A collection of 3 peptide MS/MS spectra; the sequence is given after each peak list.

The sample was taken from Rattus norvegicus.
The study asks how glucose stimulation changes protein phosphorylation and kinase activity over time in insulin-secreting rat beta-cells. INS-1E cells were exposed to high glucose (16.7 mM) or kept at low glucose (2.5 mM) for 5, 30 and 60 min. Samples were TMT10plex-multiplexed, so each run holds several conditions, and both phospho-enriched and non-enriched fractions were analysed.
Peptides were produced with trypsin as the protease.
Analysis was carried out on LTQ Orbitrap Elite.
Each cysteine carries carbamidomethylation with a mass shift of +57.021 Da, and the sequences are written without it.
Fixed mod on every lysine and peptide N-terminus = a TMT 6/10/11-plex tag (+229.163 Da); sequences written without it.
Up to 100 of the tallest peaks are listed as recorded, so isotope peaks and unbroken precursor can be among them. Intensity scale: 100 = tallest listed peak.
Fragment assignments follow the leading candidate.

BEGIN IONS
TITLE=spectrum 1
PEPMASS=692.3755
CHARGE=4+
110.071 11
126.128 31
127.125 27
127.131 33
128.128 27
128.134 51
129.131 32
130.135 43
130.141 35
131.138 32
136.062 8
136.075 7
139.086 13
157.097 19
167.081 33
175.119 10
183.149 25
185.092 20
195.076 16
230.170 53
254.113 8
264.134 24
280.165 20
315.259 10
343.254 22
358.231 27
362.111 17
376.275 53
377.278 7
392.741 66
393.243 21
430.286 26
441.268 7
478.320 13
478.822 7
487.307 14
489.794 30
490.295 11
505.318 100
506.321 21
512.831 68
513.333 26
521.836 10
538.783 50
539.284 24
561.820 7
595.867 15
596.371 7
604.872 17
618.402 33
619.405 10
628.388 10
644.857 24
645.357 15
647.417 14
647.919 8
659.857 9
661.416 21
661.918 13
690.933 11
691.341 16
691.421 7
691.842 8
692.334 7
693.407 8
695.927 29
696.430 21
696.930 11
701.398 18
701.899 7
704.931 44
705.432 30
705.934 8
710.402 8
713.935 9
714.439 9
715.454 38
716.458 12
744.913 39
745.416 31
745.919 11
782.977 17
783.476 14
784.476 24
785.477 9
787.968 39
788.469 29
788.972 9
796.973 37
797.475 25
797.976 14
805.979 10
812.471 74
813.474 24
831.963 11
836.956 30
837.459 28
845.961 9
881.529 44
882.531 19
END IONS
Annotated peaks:
- 505.318: y2
- 512.831: b6-H3PO4^2+
- 392.741: y5-H3PO4^2+
- 230.170: whole tag
- 376.275: y1
- 128.134: reporter ion
- 538.783: y7^2+
- 881.529: y6-H3PO4
- 704.931: b10-H3PO4^2+
- 130.135: reporter ion
- 744.913: b10-H2O^2+
- 715.454: y4
- 796.973: b12-H3PO4^2+
- 130.141: reporter ion
- 167.081: SP-H2O internal
- 127.131: reporter ion
- 618.402: y3
- 131.138: reporter ion
- 129.131: reporter ion
- 126.128: reporter ion
- 745.416: b10-H2O^2+ iso1
- 836.956: b12-H2O^2+
- 705.432: b10-H3PO4^2+ iso1
- 489.794: y7-H3PO4^2+
- 837.459: b12-H2O^2+ iso1
- 128.128: reporter ion
- 127.125: reporter ion
- 358.231: y4^2+
- 513.333: b6-H3PO4^2+ iso1
- 430.286: b2
- 797.475: b12-H3PO4^2+ iso1
- 784.476: y5-H3PO4
- 644.857: b8-H2O^2+
- 539.284: y7^2+ iso1
- 343.254: b1
- 661.416: b9-H3PO4^2+
- 506.321: y2 iso1
- 393.243: y5-H3PO4^2+ iso1
- 185.092: SP internal
- 882.531: y6-H3PO4 iso1
- 157.097: SP-CO internal
- 701.398: b9-H2O^2+
- 604.872: b8-H3PO4^2+
- 362.111: PPS(+79.97) internal
- 645.357: b8-H2O^2+ iso1
- 797.976: b12-H3PO4^2+ iso2
- 487.307: y2-H2O
- 661.918: b9-H3PO4^2+ iso1
- 478.320: b5^2+
- 716.458: y4 iso1
- 745.919: b10-H2O^2+ iso2
- 490.295: y7-H3PO4^2+ iso1
- 315.259: a1
- 619.405: y3 iso1
- 785.477: y5-H3PO4 iso1
- 845.961: b12^2+
- 705.934: b10-H3PO4^2+ iso2
- 710.402: b9^2+
- 377.278: y1 iso1
- 441.268: y6-H3PO4^2+
- 701.899: b9-H2O^2+ iso1
- 478.822: b5^2+ iso1
- 561.820: b6^2+
Possible sequences:
  LSPAKS(+79.97)PSLSPSPPS(+79.97)PIEK (near certain, 98%)
Explained intensity: 75%

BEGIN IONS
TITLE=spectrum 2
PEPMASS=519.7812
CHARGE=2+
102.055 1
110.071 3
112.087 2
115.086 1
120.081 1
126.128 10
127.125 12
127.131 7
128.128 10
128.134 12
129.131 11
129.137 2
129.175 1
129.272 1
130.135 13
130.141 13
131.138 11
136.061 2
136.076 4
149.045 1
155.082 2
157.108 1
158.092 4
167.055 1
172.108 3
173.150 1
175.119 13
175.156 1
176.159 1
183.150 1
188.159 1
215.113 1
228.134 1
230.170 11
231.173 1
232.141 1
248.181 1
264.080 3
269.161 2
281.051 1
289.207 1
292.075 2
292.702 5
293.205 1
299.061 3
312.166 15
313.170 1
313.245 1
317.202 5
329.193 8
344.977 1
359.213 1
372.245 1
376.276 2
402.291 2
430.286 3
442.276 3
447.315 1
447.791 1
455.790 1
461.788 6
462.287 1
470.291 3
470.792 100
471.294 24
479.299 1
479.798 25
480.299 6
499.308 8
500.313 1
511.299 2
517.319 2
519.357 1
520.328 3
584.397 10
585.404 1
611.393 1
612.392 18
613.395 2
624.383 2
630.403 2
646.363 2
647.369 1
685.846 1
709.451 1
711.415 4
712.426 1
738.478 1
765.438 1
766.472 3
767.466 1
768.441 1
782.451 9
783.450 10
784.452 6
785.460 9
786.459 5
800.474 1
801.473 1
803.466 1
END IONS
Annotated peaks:
- 470.792: parent-H3PO4^2+
- 471.294: parent-H3PO4^2+ iso1
- 612.392: b4-H3PO4
- 312.166: y3-NH3
- 130.135: reporter ion
- 130.141: reporter ion
- 175.119: y1
- 128.134: reporter ion
- 127.125: reporter ion
- 131.138: reporter ion
- 129.131: reporter ion
- 230.170: whole tag
- 126.128: reporter ion
- 128.128: reporter ion
- 329.193: y3
- 499.308: b3-H3PO4
- 127.131: reporter ion
- 317.202: b1
- 158.092: y1-NH3
- 442.276: y4
- 430.286: b2
- 766.472: b6-H3PO4
- 624.383: y6-H3PO4
- 511.299: y5-H3PO4
- 613.395: b4-H3PO4 iso1
- 112.087: Imm-R-NH3
- 155.082: PG internal
- 129.137: reporter ion
- 402.291: a2
- 289.207: a1
- 215.113: y2-NH3
- 157.108: y1-H2O
- 231.173: whole tag iso1
- 500.313: b3-H3PO4 iso1
- 313.170: y3-NH3 iso1
- 232.141: y2
Possible sequences:
  SLS(+79.97)LPGR (near certain, 99%)
Explained intensity: 66%

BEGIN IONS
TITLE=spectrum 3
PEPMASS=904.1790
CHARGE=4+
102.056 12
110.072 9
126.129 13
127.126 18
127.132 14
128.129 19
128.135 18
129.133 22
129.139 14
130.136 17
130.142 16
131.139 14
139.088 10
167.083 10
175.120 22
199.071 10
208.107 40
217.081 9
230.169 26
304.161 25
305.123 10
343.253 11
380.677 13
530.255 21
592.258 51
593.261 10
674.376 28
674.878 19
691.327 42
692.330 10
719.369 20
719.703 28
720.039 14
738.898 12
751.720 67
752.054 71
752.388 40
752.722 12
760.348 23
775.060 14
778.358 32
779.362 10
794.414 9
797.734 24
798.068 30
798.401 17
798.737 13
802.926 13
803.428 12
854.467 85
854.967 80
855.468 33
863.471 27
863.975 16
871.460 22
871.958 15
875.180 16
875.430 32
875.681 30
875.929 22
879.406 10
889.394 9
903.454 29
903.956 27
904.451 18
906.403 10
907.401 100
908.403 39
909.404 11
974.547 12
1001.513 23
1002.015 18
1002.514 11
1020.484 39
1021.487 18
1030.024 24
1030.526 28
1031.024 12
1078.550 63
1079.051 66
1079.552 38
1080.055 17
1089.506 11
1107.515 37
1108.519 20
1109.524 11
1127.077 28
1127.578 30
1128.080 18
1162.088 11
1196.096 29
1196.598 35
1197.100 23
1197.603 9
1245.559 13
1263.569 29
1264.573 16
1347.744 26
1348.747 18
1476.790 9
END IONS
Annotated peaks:
- 907.401: b6
- 752.054: y17^3+ iso1
- 751.720: y17^3+
- 1079.051: y16^2+ iso1
- 1078.550: y16^2+
- 592.258: b3
- 691.327: b4
- 752.388: y17^3+ iso2
- 908.403: b6 iso1
- 1020.484: b7
- 1079.552: y16^2+ iso2
- 1107.515: b8
- 778.358: b5
- 1127.578: y17^2+ iso1
- 1263.569: b10-H3PO4
- 1127.077: y17^2+
- 719.703: y16^3+ iso1
- 674.376: y9^2+
- 1030.526: y15^2+ iso1
- 1347.744: y9
- 230.169: whole tag
- 304.161: y2
- 1030.024: y15^2+
- 760.348: b5-H2O
- 1001.513: y14^2+
- 871.460: y12^2+
- 175.120: y1
- 129.133: reporter ion
- 530.255: y4
- 1108.519: b8 iso1
- 719.369: y16^3+
- 674.878: y9^2+ iso1
- 128.129: reporter ion
- 127.126: reporter ion
- 1128.080: y17^2+ iso2
- 1348.747: y9 iso1
- 1021.487: b7 iso1
- 128.135: reporter ion
- 1002.015: y14^2+ iso1
- 1080.055: y16^2+ iso3
- 130.136: reporter ion
- 1264.573: b10-H3PO4 iso1
- 130.142: reporter ion
- 871.958: y12^2+ iso1
- 720.039: y16^3+ iso2
- 127.132: reporter ion
- 129.139: reporter ion
- 131.139: reporter ion
- 126.129: reporter ion
- 802.926: y11^2+
- 974.547: y6
- 803.428: y11^2+ iso1
- 738.898: y10^2+
- 752.722: y17^3+ iso3
- 1031.024: y15^2+ iso2
- 102.056: Imm-E
- 1002.514: y14^2+ iso2
- 909.404: b6 iso2
- 1109.524: b8 iso2
- 1089.506: b8-H2O
- 593.261: b3 iso1
- 879.406: a6
- 692.330: b4 iso1
- 779.362: b5 iso1
- 199.071: SE-H2O internal
- 1476.790: y10
- 889.394: b6-H2O
- 110.072: Imm-H
- 794.414: y11-NH3^2+
- 217.081: SE internal
Possible sequences:
  CSDVSELSSS(+79.97)PPGPYHQEPYISKPEER (very likely, 95%)
Explained intensity: 69%